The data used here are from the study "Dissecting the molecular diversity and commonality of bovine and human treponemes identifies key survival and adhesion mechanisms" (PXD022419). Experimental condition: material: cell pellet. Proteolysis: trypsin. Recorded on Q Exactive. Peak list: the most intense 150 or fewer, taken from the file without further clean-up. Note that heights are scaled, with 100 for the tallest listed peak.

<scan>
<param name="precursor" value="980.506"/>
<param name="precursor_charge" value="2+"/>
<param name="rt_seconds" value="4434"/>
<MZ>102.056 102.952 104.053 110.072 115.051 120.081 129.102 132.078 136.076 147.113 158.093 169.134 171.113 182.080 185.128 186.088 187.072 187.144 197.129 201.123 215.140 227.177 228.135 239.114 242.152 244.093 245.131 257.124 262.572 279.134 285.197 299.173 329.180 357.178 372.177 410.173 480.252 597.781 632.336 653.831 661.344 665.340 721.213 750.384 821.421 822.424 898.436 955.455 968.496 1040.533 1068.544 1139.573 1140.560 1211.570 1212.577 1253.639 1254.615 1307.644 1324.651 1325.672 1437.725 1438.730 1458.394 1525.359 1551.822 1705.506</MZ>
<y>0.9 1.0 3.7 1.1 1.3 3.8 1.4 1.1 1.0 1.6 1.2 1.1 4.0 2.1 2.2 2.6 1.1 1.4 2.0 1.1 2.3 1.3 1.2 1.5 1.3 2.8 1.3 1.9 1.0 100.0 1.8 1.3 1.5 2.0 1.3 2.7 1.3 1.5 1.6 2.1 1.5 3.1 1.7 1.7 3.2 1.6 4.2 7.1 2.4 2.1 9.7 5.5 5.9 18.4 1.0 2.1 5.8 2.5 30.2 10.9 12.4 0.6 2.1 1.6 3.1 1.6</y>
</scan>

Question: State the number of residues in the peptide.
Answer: It has 19 residues.

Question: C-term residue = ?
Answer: Tyrosine, i.e. Y.

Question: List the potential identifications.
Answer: IGGEFGVTHGLANAILMPY
Probability: 99%

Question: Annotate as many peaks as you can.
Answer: 279.134 (y_2), 1324.651 (b_14), 1437.725 (b_15), 1068.544 (b_11), 955.455 (b_10), 1139.573 (b_12), 898.436 (b_9), 171.113 (b_2), 120.081 (Imm-F), 104.053 (Imm-M), 821.421 (y_7), 244.093 (int GGE), 410.173 (y_3), 186.088 (int AN), 1307.644 (b_14-NH3), 185.128 (int LA), 653.831 (b_14-H2O²⁺), 182.080 (y_1), 1253.639 (b_13), 357.178 (b_4), 257.124 (int ANA), 822.424 (y_7 iso1), 239.114 (int TH), 329.180 (a_4), 299.173 (int LAN), 115.051 (int GG), 245.131 (int LM), 158.093 (int AN-CO), 228.135 (b_3), 110.072 (Imm-H), 187.072 (int GE), 201.123 (int VT), 136.076 (Imm-Y), 102.056 (Imm-E), 1438.730 (b_15 iso1)

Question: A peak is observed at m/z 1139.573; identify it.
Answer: The signal at m/z 1139.573 is annotated b_12: the first 12 residues (IGGEFGVTHGLA), charge 1+.

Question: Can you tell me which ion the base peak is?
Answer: The signal at m/z 279.134 corresponds to y_2, namely the last 2 residues (PY), charge 1+.

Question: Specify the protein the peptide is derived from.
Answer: Iron-containing alcohol dehydrogenase (FUT82_07395, A0AAE6IT57, Treponema phagedenis), residues 269 to 287; the same sequence is also encoded elsewhere (other genes: 1).

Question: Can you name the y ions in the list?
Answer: y1, y2, y3 and y7.